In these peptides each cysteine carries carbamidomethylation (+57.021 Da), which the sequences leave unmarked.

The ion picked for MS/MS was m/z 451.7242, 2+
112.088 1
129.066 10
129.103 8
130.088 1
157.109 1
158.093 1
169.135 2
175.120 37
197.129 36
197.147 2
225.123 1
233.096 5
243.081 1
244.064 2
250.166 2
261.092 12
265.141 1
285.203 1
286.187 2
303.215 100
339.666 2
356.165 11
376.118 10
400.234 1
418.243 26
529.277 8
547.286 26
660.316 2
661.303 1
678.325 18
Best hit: [Gln->pyro-Glu]-QIMEDKR - secure
Modifications: cyclisation to pyroglutamate on the N-terminus | Formula: C37H63N11O13S | Theoretical neutral mass: 901.4328 Da | Precursor mass error: +1.2 ppm | Protein: UDP-glucuronosyltransferase 3A2 (UGT3A2, Q3SY77) | Residues: 426-432 | Taxon: Homo sapiens | Observed mass: 901.434 Da
Interpreted peaks:
* 175.12 = y1
* 303.22 = y2
* 418.24 = y3
* 547.29 = y4
* 678.33 = y5
* 339.67 = y5++
* 225.12 = b2
* 356.17 = b3
* 157.11 = y1-H2O
* 158.09 = y1-NH3
* 285.20 = y2-H2O
* 286.19 = y2-NH3
* 400.23 = y3-H2O
* 529.28 = y4-H2O
* 265.14 = y4-H2O++
* 660.32 = y5-H2O
* 661.30 = y5-NH3
* 197.13 = a2
* 233.10 = internal ME-CO
* 243.08 = internal ME-H2O
* 261.09 = internal ME
* 376.12 = internal MED
* 112.09 = imm. R-NH3

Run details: In terms of species, the sample is from Homo sapiens. The enzyme used for digestion was trypsin. Peptide fragmentation: HCD.